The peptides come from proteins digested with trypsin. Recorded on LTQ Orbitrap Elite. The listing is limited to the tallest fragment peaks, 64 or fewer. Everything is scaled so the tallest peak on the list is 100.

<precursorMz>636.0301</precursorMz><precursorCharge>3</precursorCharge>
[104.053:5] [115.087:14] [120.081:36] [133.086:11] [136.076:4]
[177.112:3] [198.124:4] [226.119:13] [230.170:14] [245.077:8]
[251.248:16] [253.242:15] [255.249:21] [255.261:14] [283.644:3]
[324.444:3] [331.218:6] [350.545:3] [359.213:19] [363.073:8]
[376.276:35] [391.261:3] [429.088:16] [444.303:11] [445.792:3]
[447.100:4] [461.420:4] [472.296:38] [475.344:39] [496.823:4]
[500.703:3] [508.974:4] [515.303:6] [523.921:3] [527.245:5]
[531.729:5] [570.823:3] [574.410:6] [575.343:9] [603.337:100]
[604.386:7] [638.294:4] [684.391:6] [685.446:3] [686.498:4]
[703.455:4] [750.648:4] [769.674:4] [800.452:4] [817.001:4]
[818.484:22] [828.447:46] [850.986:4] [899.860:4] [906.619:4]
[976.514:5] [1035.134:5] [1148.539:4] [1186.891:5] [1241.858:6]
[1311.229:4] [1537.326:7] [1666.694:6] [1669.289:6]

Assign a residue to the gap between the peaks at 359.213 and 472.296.
The two peaks differ by 113.083; this matches leucine or isoleucine (L/I), residue mass 113.084.

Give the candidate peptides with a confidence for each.
1) (tmt)-EIMPQFLDEVVK(tmt) (very high)

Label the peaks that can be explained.
| m/z | ion |
|---|---|
| 104.053 | imm. M |
| 120.081 | imm. F |
| 198.124 | int PQ-CO |
| 226.119 | int PQ |
| 230.170 | cleaved tag |
| 245.077 | int DE |
| 331.218 | a1 |
| 359.213 | b1 |
| 376.276 | y1 |
| 444.303 | a2 |
| 472.296 | b2 |
| 475.344 | y2 |
| 574.410 | y3 |
| 575.343 | a3 |
| 603.337 | b3 |
| 685.446 | y4-H2O |
| 703.455 | y4 |
| 800.452 | a5 |
| 818.484 | y5 |
| 828.447 | b5 |

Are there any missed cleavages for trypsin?
No.

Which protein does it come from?
Aldehyde dehydrogenase 9 family, member A1a, tandem duplicate 2 (A0A3Q2CWT6), residues 310 to 321.